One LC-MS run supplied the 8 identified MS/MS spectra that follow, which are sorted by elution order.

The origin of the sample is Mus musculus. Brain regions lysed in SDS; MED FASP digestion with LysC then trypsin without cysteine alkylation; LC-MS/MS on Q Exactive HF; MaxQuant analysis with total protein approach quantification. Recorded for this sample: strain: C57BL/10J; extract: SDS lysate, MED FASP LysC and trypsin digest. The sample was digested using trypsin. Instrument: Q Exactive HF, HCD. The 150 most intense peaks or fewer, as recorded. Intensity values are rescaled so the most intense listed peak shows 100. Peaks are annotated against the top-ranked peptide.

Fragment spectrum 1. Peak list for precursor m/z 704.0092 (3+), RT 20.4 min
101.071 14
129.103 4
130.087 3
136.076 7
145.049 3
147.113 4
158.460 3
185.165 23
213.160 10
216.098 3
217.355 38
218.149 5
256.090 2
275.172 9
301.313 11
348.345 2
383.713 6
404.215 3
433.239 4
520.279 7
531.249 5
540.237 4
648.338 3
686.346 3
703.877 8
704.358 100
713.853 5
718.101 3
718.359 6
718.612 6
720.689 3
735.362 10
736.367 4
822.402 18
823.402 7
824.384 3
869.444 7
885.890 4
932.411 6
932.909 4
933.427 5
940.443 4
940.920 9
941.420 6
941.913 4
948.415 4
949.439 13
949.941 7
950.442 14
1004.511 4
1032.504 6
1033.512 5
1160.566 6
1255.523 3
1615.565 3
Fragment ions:
Q immonium: 101.071
y1-H2O: 129.103
y1-NH3: 130.087
Y immonium: 136.076
y1: 147.113
a2: 185.165
b2: 213.160
int(QS): 216.098
y2: 218.149
y4: 433.239
y5: 520.279
y10-NH3++: 531.249
y6: 648.338
y7: 735.362
y7 iso1: 736.367
y8: 822.402
y8 iso1: 823.402
b7: 869.444
y9-NH3: 933.427
y16-H2O++: 940.443
y16-NH3++: 940.920
y16-NH3++ iso1: 941.420
y16++: 949.439
y16++ iso1: 949.941
y9: 950.442
a8: 1004.511
b8: 1032.504
b8 iso1: 1033.512
b9: 1160.566
Shortlist:
* VLQERENYQQSSQSSQAK (confidence 0.99)

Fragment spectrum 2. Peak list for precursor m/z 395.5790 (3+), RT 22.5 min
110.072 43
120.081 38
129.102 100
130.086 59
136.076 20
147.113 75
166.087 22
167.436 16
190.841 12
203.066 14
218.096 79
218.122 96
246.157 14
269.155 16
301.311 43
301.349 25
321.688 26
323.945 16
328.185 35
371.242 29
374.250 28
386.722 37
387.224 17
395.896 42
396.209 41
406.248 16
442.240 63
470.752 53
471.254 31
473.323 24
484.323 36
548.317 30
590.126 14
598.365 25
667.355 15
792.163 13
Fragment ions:
y1-H2O: 129.102
y1-NH3: 130.086
y1: 147.113
b3: 371.242
y3: 374.250
y4: 473.323
b4: 484.323
b5: 598.365
Shortlist:
* RLTINNVARK (confidence 0.99)

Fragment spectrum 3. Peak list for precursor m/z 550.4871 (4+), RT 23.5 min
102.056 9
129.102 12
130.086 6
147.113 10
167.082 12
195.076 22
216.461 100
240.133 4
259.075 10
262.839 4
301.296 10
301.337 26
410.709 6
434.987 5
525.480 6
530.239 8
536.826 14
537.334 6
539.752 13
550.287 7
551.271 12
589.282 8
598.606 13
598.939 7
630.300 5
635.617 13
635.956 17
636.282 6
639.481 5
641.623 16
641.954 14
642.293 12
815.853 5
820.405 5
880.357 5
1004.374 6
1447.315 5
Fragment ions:
a1: 102.056
y1-H2O: 129.102
y1-NH3: 130.086
y1: 147.113
b2-H2O: 259.075
y7++: 410.709
y9++: 539.752
y10++: 589.282
y15+++: 598.606
y15+++ iso1: 598.939
y16+++: 641.623
y16+++ iso1: 641.954
y16+++ iso2: 642.293
y7: 820.405
b8-H2O: 1004.374
Shortlist:
* EM[+15.9949]ESRDEEVEEARQSCQK (confidence 0.90)

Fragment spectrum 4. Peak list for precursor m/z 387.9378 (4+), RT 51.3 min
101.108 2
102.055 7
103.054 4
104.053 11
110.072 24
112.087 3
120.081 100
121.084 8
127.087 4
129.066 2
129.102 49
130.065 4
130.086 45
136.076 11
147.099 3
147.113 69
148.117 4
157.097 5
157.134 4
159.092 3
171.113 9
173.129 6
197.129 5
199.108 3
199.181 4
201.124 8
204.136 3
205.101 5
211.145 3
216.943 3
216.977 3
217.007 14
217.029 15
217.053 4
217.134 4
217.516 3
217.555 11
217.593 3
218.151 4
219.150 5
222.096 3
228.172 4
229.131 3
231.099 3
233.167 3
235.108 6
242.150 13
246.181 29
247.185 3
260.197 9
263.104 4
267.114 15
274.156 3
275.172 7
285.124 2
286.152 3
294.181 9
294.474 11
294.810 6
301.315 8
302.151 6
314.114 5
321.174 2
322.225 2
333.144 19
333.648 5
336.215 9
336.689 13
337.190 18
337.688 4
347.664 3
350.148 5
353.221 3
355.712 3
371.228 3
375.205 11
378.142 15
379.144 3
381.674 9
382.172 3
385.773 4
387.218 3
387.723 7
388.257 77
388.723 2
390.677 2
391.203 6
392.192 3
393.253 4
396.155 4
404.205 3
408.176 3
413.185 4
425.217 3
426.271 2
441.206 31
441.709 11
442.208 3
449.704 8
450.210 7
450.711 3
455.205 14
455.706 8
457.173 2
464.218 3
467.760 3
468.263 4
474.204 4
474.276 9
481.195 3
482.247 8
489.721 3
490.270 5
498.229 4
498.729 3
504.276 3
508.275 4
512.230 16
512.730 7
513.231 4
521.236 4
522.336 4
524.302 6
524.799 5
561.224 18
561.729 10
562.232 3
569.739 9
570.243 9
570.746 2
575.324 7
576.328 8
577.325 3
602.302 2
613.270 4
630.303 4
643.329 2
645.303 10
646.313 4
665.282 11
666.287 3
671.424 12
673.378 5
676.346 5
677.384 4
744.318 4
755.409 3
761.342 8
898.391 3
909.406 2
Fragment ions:
K immonium: 101.108
a1: 102.055
M immonium: 104.053
H immonium: 110.072
R-NH3 immonium: 112.087
F immonium: 120.081
F immonium iso1: 121.084
y1-H2O: 129.102
y1-NH3: 130.086
y1: 147.113
y1 iso1: 148.117
y3++: 197.129
y2-H2O: 228.172
a2: 231.099
int(DF-CO): 235.108
y2: 246.181
y2 iso1: 247.185
int(DF): 263.104
b5-H2O++: 333.144
b5-H2O++ iso1: 333.648
b3-H2O: 378.142
b3-H2O iso1: 379.144
b6-H2O++: 381.674
b6-H2O++ iso1: 382.172
b6++: 390.677
y3: 393.253
b3: 396.155
y7-NH3++: 425.217
b7-H2O++: 455.205
b7-H2O++ iso1: 455.706
b7++: 464.218
int(PFND): 474.204
y4-H2O: 490.270
y4: 508.275
b8-H2O++: 512.230
b8-H2O++ iso1: 512.730
b8-H2O++ iso2: 513.231
b8++: 521.236
b9-H2O++: 569.739
b9-H2O++ iso1: 570.243
b9-H2O++ iso2: 570.746
b5-H2O: 665.282
b5-H2O iso1: 666.287
b7-H2O: 909.406
Shortlist:
* EEHMRPFNDFVK (confidence 0.99)

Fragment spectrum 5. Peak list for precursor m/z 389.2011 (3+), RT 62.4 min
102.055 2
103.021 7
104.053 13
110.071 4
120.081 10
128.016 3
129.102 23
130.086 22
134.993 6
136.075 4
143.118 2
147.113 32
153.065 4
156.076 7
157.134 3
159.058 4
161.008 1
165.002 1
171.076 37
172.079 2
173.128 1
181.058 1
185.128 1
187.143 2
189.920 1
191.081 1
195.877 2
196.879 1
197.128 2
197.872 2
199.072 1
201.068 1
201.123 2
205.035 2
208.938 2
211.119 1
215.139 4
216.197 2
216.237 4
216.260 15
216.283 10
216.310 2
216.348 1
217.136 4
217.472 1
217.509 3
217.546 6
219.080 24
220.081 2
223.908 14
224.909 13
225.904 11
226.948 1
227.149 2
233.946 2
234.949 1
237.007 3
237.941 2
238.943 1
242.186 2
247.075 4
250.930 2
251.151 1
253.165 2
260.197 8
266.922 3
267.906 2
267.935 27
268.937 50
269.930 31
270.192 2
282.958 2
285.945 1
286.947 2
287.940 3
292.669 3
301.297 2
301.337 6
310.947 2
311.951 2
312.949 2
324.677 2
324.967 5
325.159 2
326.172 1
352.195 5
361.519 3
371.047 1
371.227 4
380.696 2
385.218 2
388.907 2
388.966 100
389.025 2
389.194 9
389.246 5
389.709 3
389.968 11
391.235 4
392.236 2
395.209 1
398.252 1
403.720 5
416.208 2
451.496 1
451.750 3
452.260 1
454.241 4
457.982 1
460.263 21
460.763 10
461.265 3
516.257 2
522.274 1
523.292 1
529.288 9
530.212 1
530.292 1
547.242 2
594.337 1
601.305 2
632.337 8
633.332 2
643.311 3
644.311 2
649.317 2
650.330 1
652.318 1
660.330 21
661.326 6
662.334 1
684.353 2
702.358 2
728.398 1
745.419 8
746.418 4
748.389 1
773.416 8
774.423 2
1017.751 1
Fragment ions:
M immonium: 104.053
y1-H2O: 129.102
y1-NH3: 130.086
y1: 147.113
a2: 219.080
a2 iso1: 220.081
y2-H2O: 242.186
b2: 247.075
y2: 260.197
y3: 391.235
y3 iso1: 392.236
y6-NH3++: 395.209
int(IRQ): 398.252
y6++: 403.720
int(RQM): 416.208
y7-NH3++: 451.750
y7++: 460.263
y7++ iso1: 460.763
y7++ iso2: 461.265
b4: 516.257
y4: 522.274
int(MIRQ): 529.288
int(MIRQ) iso1: 530.292
int(RQMM): 547.242
y5: 650.330
Shortlist:
* DMIRQMMIK (confidence 0.99)

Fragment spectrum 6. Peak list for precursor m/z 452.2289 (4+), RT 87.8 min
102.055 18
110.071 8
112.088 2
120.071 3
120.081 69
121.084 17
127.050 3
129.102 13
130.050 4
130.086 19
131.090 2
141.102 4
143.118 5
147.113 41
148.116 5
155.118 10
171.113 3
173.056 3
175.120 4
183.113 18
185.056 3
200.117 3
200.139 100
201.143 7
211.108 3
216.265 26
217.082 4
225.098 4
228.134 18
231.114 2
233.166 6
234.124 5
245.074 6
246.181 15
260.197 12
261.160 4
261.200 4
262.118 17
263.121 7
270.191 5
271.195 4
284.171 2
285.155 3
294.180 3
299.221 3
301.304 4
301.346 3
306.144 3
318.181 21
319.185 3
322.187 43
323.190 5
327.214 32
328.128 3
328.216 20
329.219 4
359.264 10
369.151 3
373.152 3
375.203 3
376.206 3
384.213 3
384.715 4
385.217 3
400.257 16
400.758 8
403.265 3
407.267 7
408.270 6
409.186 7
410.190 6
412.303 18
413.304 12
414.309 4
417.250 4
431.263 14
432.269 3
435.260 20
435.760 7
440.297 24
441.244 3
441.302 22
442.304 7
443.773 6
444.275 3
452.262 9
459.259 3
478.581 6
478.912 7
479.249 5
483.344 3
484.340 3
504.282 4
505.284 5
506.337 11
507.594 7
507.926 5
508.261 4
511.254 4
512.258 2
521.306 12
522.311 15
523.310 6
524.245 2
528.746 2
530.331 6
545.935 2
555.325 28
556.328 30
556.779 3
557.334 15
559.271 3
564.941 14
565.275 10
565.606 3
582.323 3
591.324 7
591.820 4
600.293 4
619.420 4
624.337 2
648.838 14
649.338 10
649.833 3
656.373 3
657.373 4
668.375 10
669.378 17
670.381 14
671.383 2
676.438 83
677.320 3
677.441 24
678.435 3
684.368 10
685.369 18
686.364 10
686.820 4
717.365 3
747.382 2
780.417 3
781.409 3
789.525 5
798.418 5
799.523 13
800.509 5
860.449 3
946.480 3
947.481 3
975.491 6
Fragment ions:
H immonium: 110.071
R-NH3 immonium: 112.088
F immonium: 120.081
F immonium iso1: 121.084
a2: 143.118
b2: 171.113
y1: 175.120
y2: 322.187
y2 iso1: 323.190
y11+++: 478.581
y11+++ iso1: 478.912
y11+++ iso2: 479.249
y12+++: 507.594
y12+++ iso1: 507.926
y12+++ iso2: 508.261
y4: 524.245
y13+++: 545.935
y14+++: 564.941
y14+++ iso1: 565.275
y14+++ iso2: 565.606
y9-H2O++: 582.323
y9++: 591.324
y9++ iso1: 591.820
y10++: 648.838
y10++ iso1: 649.338
y11++: 717.365
Shortlist:
* LGDSHDLQRFLSDFR (confidence 0.99)
Another precursor seems to contribute: RLGLDEFNFIK/3 at m/z 451.25, with y1 147.113, y2 260.197, b2 270.191, b3 327.214, y3 407.267, b4 440.297, y4 521.306, b5 555.325, y5 668.375, b6 684.368

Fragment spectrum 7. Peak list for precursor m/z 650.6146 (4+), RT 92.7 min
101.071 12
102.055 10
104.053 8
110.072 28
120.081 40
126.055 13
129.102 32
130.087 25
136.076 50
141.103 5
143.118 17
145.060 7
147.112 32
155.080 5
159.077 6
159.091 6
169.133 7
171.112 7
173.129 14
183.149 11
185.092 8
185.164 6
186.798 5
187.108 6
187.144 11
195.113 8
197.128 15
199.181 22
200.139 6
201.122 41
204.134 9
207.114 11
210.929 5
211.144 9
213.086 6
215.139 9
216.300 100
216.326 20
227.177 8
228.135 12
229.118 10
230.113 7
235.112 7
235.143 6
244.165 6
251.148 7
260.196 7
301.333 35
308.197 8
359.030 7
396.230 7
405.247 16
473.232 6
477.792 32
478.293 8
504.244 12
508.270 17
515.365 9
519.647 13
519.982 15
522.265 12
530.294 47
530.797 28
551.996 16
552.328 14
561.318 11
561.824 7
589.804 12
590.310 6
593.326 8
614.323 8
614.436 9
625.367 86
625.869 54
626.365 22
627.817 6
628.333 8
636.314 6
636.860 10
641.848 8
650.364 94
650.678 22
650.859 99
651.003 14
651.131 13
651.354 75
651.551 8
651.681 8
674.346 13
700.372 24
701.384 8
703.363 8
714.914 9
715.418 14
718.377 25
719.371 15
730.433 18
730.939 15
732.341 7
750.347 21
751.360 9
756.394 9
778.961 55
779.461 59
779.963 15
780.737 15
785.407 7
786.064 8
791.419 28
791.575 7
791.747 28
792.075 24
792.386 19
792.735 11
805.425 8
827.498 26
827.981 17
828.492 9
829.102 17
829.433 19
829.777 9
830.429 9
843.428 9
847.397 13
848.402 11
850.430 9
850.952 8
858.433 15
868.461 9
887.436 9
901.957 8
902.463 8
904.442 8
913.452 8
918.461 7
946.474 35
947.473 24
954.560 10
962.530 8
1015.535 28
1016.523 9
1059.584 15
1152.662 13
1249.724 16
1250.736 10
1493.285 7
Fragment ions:
Q immonium: 101.071
E immonium: 102.055
M immonium: 104.053
y1-H2O: 129.102
y1-NH3: 130.087
y1: 147.112
a2: 169.133
b2: 197.128
int(PPL): 308.197
int(PPPL): 405.247
y8++: 477.792
y8++ iso1: 478.293
y4: 515.365
y14+++: 519.647
y14+++ iso1: 519.982
y15+++: 551.996
y15+++ iso1: 552.328
y5: 614.436
y11++: 625.367
y11++ iso1: 625.869
y11++ iso2: 626.365
b7-H2O: 700.372
b7: 718.377
y13++: 730.433
y13++ iso1: 730.939
y14++: 778.961
y14++ iso1: 779.461
y14++ iso2: 779.963
y15++: 827.498
b9: 946.474
b9 iso1: 947.473
y8: 954.560
y10: 1152.662
y11: 1249.724
y11 iso1: 1250.736
Shortlist:
* VPPPPETPMPPPLPPTPDQVIVRK (confidence 0.90)

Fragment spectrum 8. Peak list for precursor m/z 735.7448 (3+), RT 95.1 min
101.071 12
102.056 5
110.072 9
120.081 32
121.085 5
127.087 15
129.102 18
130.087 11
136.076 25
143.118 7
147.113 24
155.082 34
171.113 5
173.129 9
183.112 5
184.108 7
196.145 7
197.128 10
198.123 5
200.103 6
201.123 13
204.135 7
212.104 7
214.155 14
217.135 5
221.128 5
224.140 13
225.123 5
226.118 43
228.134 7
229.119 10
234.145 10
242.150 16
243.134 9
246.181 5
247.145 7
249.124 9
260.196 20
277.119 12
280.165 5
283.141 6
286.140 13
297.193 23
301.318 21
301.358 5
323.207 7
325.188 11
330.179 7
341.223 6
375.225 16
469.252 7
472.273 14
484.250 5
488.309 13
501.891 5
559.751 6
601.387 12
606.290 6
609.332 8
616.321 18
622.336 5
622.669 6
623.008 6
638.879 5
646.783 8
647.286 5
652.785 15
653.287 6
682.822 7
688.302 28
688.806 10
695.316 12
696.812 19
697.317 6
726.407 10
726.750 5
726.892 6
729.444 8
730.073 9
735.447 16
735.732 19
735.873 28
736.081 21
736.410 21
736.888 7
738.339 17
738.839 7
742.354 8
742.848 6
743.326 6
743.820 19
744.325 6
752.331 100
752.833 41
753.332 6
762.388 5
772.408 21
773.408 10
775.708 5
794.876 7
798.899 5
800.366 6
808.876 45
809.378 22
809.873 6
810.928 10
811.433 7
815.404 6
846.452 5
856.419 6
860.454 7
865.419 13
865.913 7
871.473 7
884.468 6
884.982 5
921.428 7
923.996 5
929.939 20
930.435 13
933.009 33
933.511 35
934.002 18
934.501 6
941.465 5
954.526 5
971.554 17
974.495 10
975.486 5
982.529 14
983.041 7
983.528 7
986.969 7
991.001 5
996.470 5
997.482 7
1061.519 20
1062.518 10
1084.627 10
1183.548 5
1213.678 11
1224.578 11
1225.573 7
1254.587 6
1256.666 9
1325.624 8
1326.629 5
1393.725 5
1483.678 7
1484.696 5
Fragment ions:
a1: 101.071
E immonium: 102.056
H immonium: 110.072
F immonium: 120.081
F immonium iso1: 121.085
y1-H2O: 129.102
y1-NH3: 130.087
y1: 147.113
a2: 214.155
b2-H2O: 224.140
b2-NH3: 225.123
int(GVA): 228.134
b2: 242.150
y2: 246.181
b3-H2O: 323.207
b3: 341.223
y3: 375.225
y4: 472.273
y5: 609.332
y17+++: 622.336
y17+++ iso1: 622.669
y17+++ iso2: 623.008
precursor-NH3+++: 730.073
y16++: 884.468
y17-H2O++: 923.996
y17++: 933.009
y17++ iso1: 933.511
y9-NH3: 974.495
y18++: 982.529
Shortlist:
* QLVPFGLVRFGVAPDHPEVK (confidence 0.90)
Another precursor seems to contribute: GPAVGIDLGTTYSCVGVFQHGK/3 at m/z 736.04, with b2 155.082, y2 204.135, b3 226.118, b4 325.188, y4 469.252, y5 616.321, y7 772.408, y8 871.473, y10 1061.519, y11 1224.578, y12 1325.624